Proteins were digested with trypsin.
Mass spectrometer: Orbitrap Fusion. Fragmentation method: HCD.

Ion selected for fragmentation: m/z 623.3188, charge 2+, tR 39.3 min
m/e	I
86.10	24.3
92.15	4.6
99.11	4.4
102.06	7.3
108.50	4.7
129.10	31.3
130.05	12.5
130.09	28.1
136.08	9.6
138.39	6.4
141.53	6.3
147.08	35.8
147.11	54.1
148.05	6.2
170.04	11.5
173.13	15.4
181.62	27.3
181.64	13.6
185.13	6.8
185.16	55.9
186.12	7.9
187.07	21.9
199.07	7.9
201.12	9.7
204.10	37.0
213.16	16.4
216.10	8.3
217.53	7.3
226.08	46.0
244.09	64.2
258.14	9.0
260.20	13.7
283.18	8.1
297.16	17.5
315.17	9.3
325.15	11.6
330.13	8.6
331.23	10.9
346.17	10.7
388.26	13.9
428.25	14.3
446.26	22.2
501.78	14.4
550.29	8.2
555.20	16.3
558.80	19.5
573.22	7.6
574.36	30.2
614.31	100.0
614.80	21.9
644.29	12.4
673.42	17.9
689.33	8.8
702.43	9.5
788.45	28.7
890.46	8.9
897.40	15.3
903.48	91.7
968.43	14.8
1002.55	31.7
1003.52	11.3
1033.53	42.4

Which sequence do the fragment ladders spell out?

The neutral mass of the precursor (m/z 623.3188, 2+) is 1244.623 Da.

y series, reading in from the C-terminus, initial value water plus a proton (19.018):
y1 147.11: +128.09 = K
y2 260.20: +113.09 = L/I
y3 331.23: +71.03 = A
y4 446.26: +115.03 = D
y5 574.36: +128.10 = K
y6 673.42: +99.06 = V
y7 788.45: +115.03 = D
y8 903.48: +115.03 = D
y9 1002.55: +99.07 = V
Step from the last y ion to MH+: 243.08 = a gap that fits D + Q, or E + N (order open)

These singly charged ions give only part of the sequence: {243.08}VDDVKDALK. Read L as L or I.

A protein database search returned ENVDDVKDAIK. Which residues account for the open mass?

The gap of 243.08 is EN, calculated 243.086.
The peptide's calculated mass is 1244.625 Da.

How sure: almost certain
Ions assigned:
ion	m/z
L/I immonium	86.10
a1	102.06
y1-H2O	129.10
y1-NH3	130.09
y1	147.11
int AI	185.13
int DA	187.07
a2	216.10
b2-H2O	226.08
b2	244.09
y2	260.20
a3	315.17
b3-H2O	325.15
y3	331.23
y4-H2O	428.25
y4	446.26
y9++	501.78
y10-NH3++	550.29
b5-H2O	555.20
y10++	558.80
y5	574.36
precursor-H2O++	614.31
y6	673.42
y7	788.45
b8-H2O	897.40
y8	903.48
b9-H2O	968.43
y9	1002.55